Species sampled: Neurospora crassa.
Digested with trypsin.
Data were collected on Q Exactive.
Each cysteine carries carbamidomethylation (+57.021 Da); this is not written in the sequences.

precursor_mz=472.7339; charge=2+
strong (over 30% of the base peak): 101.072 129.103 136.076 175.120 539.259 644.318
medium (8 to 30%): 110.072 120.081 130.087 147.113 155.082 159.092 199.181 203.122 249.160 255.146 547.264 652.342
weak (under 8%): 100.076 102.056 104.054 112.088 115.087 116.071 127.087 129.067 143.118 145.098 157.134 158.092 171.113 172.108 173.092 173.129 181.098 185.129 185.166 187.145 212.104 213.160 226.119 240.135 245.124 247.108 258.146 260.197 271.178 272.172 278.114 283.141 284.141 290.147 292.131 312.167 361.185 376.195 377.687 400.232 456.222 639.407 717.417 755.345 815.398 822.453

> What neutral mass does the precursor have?
It comes to 943.453 Da, via (m/z − 1.00728) × 2.

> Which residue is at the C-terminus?
That is arginine (R).

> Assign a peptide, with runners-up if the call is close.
{"ATQPWADR": "99%"}

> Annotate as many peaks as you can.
{"101.072": "imm Q", "112.088": "imm R-17", "145.098": "a2", "155.082": "b2-18", "158.092": "y1-17", "159.092": "imm W", "173.092": "b2", "175.120": "y1", "283.141": "b3-18", "290.147": "y2", "361.185": "y3", "377.687": "y6-18^2", "547.264": "y4", "644.318": "y5", "755.345": "y6-17"}

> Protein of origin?
DUF887 domain-containing protein (NCU02977, F5HFU8), residues 16 to 23.